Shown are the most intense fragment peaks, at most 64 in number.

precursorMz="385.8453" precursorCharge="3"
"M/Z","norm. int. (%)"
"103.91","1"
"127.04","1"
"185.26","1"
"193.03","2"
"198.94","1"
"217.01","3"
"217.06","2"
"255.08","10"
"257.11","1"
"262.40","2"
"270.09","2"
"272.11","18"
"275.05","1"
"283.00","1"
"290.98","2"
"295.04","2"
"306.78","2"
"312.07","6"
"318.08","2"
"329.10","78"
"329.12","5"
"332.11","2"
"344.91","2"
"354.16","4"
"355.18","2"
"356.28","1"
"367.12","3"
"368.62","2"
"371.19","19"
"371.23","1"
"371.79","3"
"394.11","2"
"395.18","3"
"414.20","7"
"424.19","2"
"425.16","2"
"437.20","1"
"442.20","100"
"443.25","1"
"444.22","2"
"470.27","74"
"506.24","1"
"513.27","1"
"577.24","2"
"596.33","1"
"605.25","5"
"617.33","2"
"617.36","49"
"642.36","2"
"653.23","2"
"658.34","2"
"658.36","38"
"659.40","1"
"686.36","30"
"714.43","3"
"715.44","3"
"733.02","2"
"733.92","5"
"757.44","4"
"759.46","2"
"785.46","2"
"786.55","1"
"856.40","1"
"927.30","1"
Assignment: [-17.0265]-QDGSEWVVPR
Probability correct: 0.95
Modifications: cyclisation to pyroglutamate on the N-terminus
Elemental formula: C51H74N14O17
Monoisotopic mass: 1154.5356 Da
Mass error: -18.6 ppm
Bond coverage: 3 of 9
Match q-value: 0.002
Protein: Putative cat eye syndrome critical region protein 9 (CECR9, P0C854)
Organism: Homo sapiens
Precursor neutral mass: 1154.514 Da
Order taken from the database: Q1-E5, P9-R10
Assignments:
m/z 255.08: y2-NH3
m/z 272.11: y2
m/z 329.10: y5++
m/z 371.19: y3 or b4
m/z 470.27: y4
m/z 686.36: b6

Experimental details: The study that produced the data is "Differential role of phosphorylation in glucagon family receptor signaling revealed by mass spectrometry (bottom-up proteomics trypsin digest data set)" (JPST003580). Sample: Homo sapiens. The proteins underwent trypsin digestion. Expect fragment mass errors of up to 0.5 m/z.